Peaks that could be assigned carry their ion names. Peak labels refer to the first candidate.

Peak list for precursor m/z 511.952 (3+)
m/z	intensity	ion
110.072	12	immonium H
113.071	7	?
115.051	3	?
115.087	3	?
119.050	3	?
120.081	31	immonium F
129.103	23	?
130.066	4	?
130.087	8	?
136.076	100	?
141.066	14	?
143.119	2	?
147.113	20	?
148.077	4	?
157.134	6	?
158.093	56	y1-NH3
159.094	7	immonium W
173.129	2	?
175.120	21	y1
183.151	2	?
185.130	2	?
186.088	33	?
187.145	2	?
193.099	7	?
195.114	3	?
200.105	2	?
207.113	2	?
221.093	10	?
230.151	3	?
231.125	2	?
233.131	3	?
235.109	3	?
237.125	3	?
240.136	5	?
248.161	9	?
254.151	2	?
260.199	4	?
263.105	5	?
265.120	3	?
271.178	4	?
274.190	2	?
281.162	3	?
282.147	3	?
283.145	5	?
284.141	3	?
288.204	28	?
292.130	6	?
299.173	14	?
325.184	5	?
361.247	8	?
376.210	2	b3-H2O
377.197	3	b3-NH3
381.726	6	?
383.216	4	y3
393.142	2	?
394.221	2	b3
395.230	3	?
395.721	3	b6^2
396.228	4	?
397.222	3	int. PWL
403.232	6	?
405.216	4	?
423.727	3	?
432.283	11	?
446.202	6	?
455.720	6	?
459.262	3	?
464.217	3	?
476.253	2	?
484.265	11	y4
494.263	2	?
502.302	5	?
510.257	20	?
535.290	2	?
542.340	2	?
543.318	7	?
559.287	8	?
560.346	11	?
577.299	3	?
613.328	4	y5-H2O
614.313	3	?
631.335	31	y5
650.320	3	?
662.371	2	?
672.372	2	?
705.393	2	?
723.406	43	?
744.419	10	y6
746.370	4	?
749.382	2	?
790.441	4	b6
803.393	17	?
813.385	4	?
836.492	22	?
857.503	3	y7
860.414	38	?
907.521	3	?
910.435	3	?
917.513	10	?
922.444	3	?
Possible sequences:
* KHQPWLIFTAHR, probability 99%
Modifications: none
Share of listed intensity explained: 24%
Observed mass: 1532.834 Da
Likely also present: NALYQATIK [z=2] - 147.113 is y1 | 186.088 is b2 | 260.199 is y2 | 299.173 is b3 | 361.247 is y3 | 432.283 is y4 | 560.346 is y5 | 723.406 is y6 | 836.492 is y7

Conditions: Cleavage enzyme: trypsin. Ions fragmented via HCD.